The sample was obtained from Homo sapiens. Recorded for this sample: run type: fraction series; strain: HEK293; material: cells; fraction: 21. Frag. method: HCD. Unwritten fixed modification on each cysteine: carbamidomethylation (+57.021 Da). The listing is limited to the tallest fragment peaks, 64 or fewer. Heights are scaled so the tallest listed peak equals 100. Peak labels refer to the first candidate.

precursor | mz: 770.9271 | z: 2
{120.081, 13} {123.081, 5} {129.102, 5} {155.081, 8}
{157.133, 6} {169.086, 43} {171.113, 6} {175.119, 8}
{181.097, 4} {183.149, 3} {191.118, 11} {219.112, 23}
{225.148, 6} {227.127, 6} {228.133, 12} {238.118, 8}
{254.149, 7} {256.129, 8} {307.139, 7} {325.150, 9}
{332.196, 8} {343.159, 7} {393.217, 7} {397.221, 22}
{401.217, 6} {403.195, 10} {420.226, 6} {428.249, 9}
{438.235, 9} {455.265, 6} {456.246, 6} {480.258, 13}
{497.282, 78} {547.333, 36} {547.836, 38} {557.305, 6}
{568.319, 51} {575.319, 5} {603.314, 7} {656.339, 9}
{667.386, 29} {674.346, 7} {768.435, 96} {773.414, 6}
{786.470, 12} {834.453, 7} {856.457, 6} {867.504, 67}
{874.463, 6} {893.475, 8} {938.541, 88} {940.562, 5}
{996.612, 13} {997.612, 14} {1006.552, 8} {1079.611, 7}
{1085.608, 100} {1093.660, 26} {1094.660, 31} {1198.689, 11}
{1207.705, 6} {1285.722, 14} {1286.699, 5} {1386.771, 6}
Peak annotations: 175.119 [y1 +R], 497.282 [y5], 568.319 [y6 +A], 667.386 [y7 +V], 768.435 [y8 +T], 867.504 [y9 +V], 938.541 [y10 +A], 1085.608 [y11 +F], 1198.689 [y12 +L], 1285.722 [y13 +S], 1386.771 [y14 +T], 155.081 [b2 +GP], 256.129 [b3 +T], 343.159 [b4 +S], 456.246 [b5 +L], 603.314 [b6 +F], 674.346 [b7 +A], 773.414 [b8 +V], 874.463 [b9 +T], 480.258 [y5-NH3], 238.118 [b3-H2O], 325.150 [b4-H2O], 438.235 [b5-H2O], 656.339 [b7-H2O], 856.457 [b9-H2O], 228.133 [a3], 428.249 [a5], 575.319 [a6], 171.113 [AV internal], 191.118 [FA-CO internal], 219.112 [FA internal], 332.196 [LFA internal], 120.081 [immonium F]
ID: GPTSLFAVTVAPPGAR - very high, 99%
Elemental formula: C70H113N19O20; Calculated monoisotopic mass: 1539.8409 Da; Precursor error: -0.8 ppm; Intensity explained: 67%; Backbone bonds with an ion: 11 of 15; From protein: Heterogeneous nuclear ribonucleoprotein U (HNRNPU, Q00839); Protein positions: 189-204